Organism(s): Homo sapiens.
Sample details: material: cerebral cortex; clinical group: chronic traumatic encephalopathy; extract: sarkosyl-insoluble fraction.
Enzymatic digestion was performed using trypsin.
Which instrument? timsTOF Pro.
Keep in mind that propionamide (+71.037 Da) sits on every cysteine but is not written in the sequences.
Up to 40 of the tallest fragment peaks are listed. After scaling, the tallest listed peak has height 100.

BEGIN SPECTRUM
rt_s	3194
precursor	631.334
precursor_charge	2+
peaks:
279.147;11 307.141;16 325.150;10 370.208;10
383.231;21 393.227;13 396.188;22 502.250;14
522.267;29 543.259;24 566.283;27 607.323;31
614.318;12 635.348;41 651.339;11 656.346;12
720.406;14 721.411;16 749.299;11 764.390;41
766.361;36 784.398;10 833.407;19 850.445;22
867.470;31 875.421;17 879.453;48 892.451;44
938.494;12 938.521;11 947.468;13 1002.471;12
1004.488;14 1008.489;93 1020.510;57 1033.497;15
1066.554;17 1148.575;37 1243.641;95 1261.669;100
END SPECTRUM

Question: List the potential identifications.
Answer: QLQQELEAFR
Probability correct: 99%
Competing matches: -

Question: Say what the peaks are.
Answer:
- 370.208: b3
- 393.227: y3
- 502.250: y8-17(2+)
- 522.267: y4
- 635.348: y5
- 764.390: y6
- 875.421: y7-17
- 892.451: y7
- 1020.510: y8

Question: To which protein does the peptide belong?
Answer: Tyrosine-protein phosphatase non-receptor type 23 (PTPN23, Q9H3S7), residues 1173 to 1182.

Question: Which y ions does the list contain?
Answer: y3, y4, y5, y6, y7 and y8.

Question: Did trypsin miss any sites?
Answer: No site was missed.